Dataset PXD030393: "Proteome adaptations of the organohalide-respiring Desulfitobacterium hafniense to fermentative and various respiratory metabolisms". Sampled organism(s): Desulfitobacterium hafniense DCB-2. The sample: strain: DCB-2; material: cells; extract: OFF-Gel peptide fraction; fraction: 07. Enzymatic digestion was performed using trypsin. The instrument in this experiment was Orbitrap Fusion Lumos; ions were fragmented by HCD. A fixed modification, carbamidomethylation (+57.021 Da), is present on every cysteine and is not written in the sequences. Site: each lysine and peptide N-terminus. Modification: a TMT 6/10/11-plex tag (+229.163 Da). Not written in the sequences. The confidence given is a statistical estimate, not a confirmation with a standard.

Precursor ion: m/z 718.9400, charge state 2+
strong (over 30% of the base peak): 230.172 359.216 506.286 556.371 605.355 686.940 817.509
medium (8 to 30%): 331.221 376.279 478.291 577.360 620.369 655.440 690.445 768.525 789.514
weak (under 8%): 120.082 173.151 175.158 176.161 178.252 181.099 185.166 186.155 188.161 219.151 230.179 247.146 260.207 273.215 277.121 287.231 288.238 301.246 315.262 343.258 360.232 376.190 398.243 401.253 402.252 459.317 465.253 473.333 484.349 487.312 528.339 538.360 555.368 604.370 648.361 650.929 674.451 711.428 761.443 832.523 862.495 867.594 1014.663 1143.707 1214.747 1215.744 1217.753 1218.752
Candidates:
  EFVLVPM[Oxidation]K: very likely
Modified residues: oxidation on M7
Molecular formula: C62[13C]8H115N11[15N]2O16S
Monoisotopic mass: 1435.8515 Da
Cleavages seen: 5 of 7
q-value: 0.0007
Protein match: Porphobilinogen deaminase (hemC, B8G2M2)
Position in protein: 33-40
Order not fixed by the main ion series: L4-V5, P6-M7
What each peak is:
376.28: y1
620.37: y3
832.52: y5
359.22: b1
506.29: b2
605.36: b3
817.51: b5
459.32: y2-CH4SO
556.37: y3-CH4SO
655.44: y4-CH4SO
768.53: y5-CH4SO
867.59: y6-CH4SO
1014.66: y7-CH4SO
331.22: a1
478.29: a2
577.36: a3
789.51: a5
686.94: precursor-CH4SO 2+
219.15: int FV-CO
247.15: int FV
360.23: int FVL
120.08: F immonium
230.17: intact tag